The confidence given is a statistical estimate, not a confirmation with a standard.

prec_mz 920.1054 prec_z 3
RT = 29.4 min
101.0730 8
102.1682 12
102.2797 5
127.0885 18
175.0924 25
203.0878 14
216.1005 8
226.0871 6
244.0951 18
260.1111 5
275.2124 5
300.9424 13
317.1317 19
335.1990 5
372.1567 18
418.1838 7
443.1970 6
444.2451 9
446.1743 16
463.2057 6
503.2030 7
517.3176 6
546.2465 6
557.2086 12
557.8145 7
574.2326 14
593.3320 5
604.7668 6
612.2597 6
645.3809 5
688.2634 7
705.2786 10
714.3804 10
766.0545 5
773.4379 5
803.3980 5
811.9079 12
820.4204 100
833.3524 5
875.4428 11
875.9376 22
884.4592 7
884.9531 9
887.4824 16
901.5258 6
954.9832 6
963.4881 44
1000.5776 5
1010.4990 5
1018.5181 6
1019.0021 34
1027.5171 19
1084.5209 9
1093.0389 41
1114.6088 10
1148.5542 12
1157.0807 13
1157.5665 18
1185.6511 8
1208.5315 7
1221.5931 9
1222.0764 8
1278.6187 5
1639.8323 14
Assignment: AMNEQMQSAQPDNQANINQQQNKK (99%)
Share of listed intensity explained: 80%
Bonds covered: 16 of 23
Stretches of unproven order: A1-M2, S8-A9, P11-D12, N13-Q14, N16-I17, Q21-N22
Annotated peaks: y2 at 275.2124, y4 at 517.3176, y5 at 645.3809, y6 at 773.4379, y7 at 887.4824, y7 2+ at 444.2451, y9 at 1114.6088, y9 2+ at 557.8145, y10 at 1185.6511, y10 2+ at 593.3320, y12 2+ at 714.3804, y14 at 1639.8323, y14 2+ at 820.4204, y15 2+ at 884.4592, y17 2+ at 963.4881, y18 2+ at 1027.5171, y19 2+ at 1093.0389, y20 2+ at 1157.0807, y21 2+ at 1221.5931, y22 2+ at 1278.6187, b2 at 203.0878, b3 at 317.1317, b4 at 446.1743, b5 at 574.2326, b6 at 705.2786, y14-NH3 2+ at 811.9079, y15-H2O 2+ at 875.4428, y15-NH3 2+ at 875.9376, y17-NH3 2+ at 954.9832, y18-H2O 2+ at 1018.5181, y18-NH3 2+ at 1019.0021, y19-NH3 2+ at 1084.5209, y20-NH3 2+ at 1148.5542, b5-NH3 at 557.2086, a2 at 175.0924, a4 at 418.1838, internal QS at 216.1005, internal NE-H2O at 226.0871, internal NE at 244.0951, internal QM at 260.1111, internal NEQ at 372.1567, imm Q at 101.0730, y15 2+ isotope at 884.9531

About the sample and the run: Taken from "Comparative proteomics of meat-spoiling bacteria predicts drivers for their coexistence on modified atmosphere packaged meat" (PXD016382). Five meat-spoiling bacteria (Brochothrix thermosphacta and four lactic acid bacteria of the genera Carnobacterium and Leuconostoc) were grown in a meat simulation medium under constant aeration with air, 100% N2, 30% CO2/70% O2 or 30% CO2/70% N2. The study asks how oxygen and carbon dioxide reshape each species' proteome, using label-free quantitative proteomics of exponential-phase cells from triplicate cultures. Sample details: material: bacterial cells; medium: meat simulation medium; time: exponential growth phase. The protease here was trypsin. Note that the data were acquired on Q Exactive HF-X with HCD fragmentation.